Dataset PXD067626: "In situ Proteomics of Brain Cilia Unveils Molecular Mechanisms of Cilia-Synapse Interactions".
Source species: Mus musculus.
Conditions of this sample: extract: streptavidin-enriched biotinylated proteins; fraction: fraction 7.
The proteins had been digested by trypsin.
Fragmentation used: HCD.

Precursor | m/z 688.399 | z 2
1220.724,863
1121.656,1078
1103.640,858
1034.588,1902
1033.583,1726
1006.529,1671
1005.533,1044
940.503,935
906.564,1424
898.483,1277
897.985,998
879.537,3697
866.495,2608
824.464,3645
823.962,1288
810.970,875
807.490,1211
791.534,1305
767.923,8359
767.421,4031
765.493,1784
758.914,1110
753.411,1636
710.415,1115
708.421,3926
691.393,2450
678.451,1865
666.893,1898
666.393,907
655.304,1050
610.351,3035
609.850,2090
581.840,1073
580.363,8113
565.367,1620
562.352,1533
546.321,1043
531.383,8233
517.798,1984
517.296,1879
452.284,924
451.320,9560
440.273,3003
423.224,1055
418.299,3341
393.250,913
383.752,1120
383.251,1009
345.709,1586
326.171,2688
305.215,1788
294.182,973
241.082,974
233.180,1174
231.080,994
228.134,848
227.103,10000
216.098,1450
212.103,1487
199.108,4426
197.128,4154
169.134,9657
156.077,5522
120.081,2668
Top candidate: (tmtpro)-FILLDNTVH [85%]
Elemental formula: C58[13C]7H103N13[15N]2O17; Calculated mass: 1374.7832 Da; Explained intensity: 12%; Source protein: Methylcrotonoyl-CoA carboxylase subunit alpha, mitochondrial (Mccc1, Q99MR8); Residues: 607-615; Species: Mus musculus; Precursor neutral mass: 1374.783 Da; Termini: one end was not made by the enzyme; Residues the ladder does not order: N6-T7
Assigned peaks:
1220.724,863 b8
1121.656,1078 b7
1103.640,858 b7-H2O
1034.588,1902 n/a
1033.583,1726 n/a
1006.529,1671 n/a
1005.533,1044 n/a
940.503,935 n/a
906.564,1424 b5
898.483,1277 n/a
897.985,998 n/a
879.537,3697 n/a
866.495,2608 n/a
824.464,3645 n/a
823.962,1288 n/a
810.970,875 n/a
807.490,1211 n/a
791.534,1305 b4
767.923,8359 n/a
767.421,4031 n/a
765.493,1784 n/a
758.914,1110 n/a
753.411,1636 n/a
710.415,1115 n/a
708.421,3926 n/a
691.393,2450 n/a
678.451,1865 b3
666.893,1898 n/a
666.393,907 n/a
655.304,1050 n/a
610.351,3035 n/a
609.850,2090 n/a
581.840,1073 n/a
580.363,8113 n/a
565.367,1620 b2
562.352,1533 n/a
546.321,1043 n/a
531.383,8233 n/a
517.798,1984 n/a
517.296,1879 n/a
452.284,924 b1
451.320,9560 n/a
440.273,3003 n/a
423.224,1055 n/a
418.299,3341 n/a
393.250,913 n/a
383.752,1120 n/a
383.251,1009 n/a
345.709,1586 n/a
326.171,2688 n/a
305.215,1788 tag ion
294.182,973 n/a
241.082,974 n/a
233.180,1174 n/a
231.080,994 n/a
228.134,848 n/a
227.103,10000 n/a
216.098,1450 n/a
212.103,1487 n/a
199.108,4426 n/a
197.128,4154 n/a
169.134,9657 n/a
156.077,5522 y1
120.081,2668 immonium F